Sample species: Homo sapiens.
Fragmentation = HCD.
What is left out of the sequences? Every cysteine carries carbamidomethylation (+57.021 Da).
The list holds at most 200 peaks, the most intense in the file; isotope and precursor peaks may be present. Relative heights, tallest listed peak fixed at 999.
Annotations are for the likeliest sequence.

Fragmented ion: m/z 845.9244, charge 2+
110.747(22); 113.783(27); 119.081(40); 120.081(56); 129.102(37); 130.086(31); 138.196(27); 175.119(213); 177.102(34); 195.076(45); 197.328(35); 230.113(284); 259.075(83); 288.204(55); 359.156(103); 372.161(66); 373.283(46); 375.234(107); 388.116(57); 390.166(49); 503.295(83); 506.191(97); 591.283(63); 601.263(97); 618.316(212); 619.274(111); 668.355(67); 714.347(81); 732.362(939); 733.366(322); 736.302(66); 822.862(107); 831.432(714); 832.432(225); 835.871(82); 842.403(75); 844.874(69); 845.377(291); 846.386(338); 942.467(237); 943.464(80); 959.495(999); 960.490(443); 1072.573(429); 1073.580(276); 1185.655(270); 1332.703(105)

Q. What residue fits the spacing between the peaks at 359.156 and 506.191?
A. Between the peaks lies a gap of 147.035, matching methionine (M) with oxidation, for which the residue mass is 147.035.

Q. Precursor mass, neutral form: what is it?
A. 1689.834 Da [(m/z − 1.00728) × 2].

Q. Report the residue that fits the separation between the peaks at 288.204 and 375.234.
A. A residue mass of 87.032, that of serine (S), matches the observed gap of 87.030.

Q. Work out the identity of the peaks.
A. y1 (175.119), y2 (288.204), y3 (375.234), y4 (503.295), y5 (618.316), y7 (831.432), y9 (1072.573), y10 (1185.655), y11 (1332.703), b2 (230.113), b3 (359.156), b4 (506.191), b5 (619.274), b6 (732.362), b8 (959.495), b5-H2O (601.263), b6-H2O (714.347), b7-H2O (842.403), b8-NH3 (942.467), a5 (591.283), EM[Oxidation]L-H2O internal (372.161), EM[Oxidation]L internal (390.166), b6 M+1 (733.366), y7 M+1 (832.432), b8-NH3 M+1 (943.464), b8 M+1 (960.490), y9 M+1 (1073.580)

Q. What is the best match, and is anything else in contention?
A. TQEM[Oxidation]LLQVNDQSLR (secure)

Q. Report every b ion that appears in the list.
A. b2, b3, b4, b5, b6 and b8.

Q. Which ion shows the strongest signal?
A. mz=959.495; ion=b8; description=the first 8 residues (TQEMLLQV), charge 1+

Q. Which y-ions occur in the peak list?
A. y1, y2, y3, y4, y5, y7, y9, y10 and y11.

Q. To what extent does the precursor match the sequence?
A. The expected m/z is 845.9251, making the error -0.8 ppm.